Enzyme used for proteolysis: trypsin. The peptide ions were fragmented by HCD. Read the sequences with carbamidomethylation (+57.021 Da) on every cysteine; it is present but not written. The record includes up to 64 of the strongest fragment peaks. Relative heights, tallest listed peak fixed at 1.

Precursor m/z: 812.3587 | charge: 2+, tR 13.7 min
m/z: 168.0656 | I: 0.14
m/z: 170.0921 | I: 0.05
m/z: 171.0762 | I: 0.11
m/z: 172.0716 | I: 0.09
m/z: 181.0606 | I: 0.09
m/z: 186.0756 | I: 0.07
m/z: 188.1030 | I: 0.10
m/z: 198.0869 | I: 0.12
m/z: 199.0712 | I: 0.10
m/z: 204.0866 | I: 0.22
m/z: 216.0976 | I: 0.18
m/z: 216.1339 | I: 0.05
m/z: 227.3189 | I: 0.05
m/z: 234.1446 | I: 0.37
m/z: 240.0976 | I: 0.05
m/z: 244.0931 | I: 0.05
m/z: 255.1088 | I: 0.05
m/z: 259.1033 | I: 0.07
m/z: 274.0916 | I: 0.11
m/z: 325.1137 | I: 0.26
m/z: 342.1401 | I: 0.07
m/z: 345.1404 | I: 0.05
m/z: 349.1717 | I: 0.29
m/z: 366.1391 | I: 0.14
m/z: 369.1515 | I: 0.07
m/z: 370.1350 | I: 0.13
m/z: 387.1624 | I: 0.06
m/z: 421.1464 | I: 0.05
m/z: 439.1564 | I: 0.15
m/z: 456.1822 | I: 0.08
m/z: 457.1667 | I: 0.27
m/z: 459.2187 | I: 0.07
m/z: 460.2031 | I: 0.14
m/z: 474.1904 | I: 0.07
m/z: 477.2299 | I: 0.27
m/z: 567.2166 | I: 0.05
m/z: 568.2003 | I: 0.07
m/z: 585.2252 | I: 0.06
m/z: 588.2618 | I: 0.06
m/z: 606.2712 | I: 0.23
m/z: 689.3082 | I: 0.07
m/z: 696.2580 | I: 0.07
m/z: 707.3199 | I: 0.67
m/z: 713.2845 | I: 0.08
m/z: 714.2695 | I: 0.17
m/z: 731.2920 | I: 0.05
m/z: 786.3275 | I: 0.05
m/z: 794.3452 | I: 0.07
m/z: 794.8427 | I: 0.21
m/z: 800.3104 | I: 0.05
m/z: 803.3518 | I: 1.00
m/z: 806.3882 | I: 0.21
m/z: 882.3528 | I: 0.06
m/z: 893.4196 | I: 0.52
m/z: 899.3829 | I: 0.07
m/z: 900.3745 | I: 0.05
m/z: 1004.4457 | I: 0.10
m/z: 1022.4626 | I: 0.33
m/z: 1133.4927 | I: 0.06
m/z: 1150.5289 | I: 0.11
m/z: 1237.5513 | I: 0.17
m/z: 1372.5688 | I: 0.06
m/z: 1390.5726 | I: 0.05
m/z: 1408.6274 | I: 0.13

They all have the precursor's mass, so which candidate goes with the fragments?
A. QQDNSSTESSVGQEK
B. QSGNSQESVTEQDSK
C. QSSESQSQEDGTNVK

Best fit: B

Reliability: high, 99%
Peaks accounted for: 172.0716 [int(GN)], 188.1030 [a2], 198.0869 [b2-18], 199.0712 [b2-17], 216.0976 [b2], 216.1339 [y2-18], 234.1446 [y2], 244.0931 [int(QD)], 255.1088 [b3-18], 259.1033 [int(SGN)], 345.1404 [int(SQE)], 349.1717 [y3], 369.1515 [b4-18], 370.1350 [b4-17], 387.1624 [b4], 456.1822 [b5-18], 457.1667 [b5-17], 459.2187 [y4-18], 460.2031 [y4-17], 474.1904 [b5], 477.2299 [y4], 585.2252 [b6-17], 588.2618 [y5-18], 606.2712 [y5], 689.3082 [y6-18], 707.3199 [y6], 713.2845 [b7-18], 714.2695 [b7-17], 731.2920 [b7], 800.3104 [b8-18], 803.3518 [p-18^2], 806.3882 [y7], 893.4196 [y8], 899.3829 [b9-18], 900.3745 [b9-17], 1004.4457 [y9-18], 1022.4626 [y9], 1133.4927 [y10-17], 1150.5289 [y10], 1237.5513 [y11], 1372.5688 [b13-18], 1390.5726 [b13], 1408.6274 [y13]